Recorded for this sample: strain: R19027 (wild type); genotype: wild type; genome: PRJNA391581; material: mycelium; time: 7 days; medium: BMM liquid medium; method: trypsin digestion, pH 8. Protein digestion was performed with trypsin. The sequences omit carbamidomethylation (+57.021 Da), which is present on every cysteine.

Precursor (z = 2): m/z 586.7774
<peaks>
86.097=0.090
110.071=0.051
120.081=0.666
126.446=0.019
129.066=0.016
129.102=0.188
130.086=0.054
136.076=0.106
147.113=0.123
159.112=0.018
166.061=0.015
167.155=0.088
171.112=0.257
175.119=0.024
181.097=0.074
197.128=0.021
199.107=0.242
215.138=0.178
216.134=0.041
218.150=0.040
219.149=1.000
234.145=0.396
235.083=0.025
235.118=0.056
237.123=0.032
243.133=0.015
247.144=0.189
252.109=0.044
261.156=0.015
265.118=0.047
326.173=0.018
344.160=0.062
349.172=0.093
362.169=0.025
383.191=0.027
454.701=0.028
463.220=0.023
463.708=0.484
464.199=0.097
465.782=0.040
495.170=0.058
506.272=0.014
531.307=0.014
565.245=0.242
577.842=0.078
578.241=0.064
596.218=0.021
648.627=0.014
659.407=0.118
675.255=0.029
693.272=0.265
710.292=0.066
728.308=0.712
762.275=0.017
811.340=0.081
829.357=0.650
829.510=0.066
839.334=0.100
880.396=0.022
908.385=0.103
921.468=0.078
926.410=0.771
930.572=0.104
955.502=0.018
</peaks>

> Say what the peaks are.
y1 147.113, y2 234.145, y3 349.172, y4 464.199, y5 565.245, y6 728.308, y7 829.357, y8 926.410, y8++ 463.708, b2 247.144, y1-H2O 129.102, y1-NH3 130.086, y2-H2O 216.134, y6-H2O 710.292, y7-H2O 811.340, y8-H2O++ 454.701, a2 219.149, int. PT-CO 171.112, int. PT-H2O 181.097, int. VP 197.128, int. PT 199.107, int. TY-CO 237.123, int. TY 265.118, int. PTY-H2O 344.160, int. PTY 362.169, int. PTYT 463.220, int. YTDD 495.170, int. PTYTD 578.241, int. PTYTDD 693.272, F immonium 120.081, Y immonium 136.076

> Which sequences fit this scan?
#1 FVPTYTDDSK (confidence 0.99)

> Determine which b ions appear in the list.
b2.

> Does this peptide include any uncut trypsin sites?
None were missed.